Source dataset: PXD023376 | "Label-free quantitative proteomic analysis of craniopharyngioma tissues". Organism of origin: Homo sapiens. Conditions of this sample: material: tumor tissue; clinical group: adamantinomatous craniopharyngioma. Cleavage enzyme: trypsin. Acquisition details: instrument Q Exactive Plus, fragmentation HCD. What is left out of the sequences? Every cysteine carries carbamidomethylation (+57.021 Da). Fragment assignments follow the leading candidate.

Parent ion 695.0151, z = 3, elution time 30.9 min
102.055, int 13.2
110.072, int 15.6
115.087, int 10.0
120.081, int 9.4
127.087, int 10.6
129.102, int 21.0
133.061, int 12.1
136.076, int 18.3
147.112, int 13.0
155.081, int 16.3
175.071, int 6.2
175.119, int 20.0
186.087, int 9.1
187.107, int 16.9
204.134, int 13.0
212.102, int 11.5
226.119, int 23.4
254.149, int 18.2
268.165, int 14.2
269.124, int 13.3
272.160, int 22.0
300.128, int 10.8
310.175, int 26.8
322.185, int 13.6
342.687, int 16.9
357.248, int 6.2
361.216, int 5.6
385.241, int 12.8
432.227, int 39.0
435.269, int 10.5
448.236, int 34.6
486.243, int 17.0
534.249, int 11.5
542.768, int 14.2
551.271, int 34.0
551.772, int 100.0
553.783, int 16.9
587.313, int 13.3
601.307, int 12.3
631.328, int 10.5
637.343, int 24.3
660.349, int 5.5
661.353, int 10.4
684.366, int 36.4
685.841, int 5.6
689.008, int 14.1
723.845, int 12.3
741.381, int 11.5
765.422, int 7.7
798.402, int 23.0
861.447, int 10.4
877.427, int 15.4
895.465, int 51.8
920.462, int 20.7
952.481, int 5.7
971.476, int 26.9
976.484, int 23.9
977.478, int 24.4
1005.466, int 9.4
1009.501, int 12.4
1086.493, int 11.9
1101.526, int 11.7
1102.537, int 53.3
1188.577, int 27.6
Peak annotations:
  102.055 imm. E
  175.119 y1+
  212.102 internal-GPG
  269.124 internal-GPGG
  342.687 y6++
  361.216 y3+
  448.236 y9++
  553.783 y12++
  587.313 y5+
  637.343 b6+
  684.366 y6+
  689.008 prec-H2O+++
  723.845 y16++
  741.381 y7+
  798.402 y8+
  895.465 y9+
  920.462 b9+
  952.481 y10+
  977.478 b10+
  1009.501 y11+
  1188.577 b13+
Interpretation: SPARPQPGEGPGGPGGPPEVSR, probability 99%
Elemental formula: C88H139N29O30; Precursor error: -0.4 ppm; Explained intensity: 35%; Bond coverage: 12 of 21; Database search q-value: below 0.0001; Species: Homo sapiens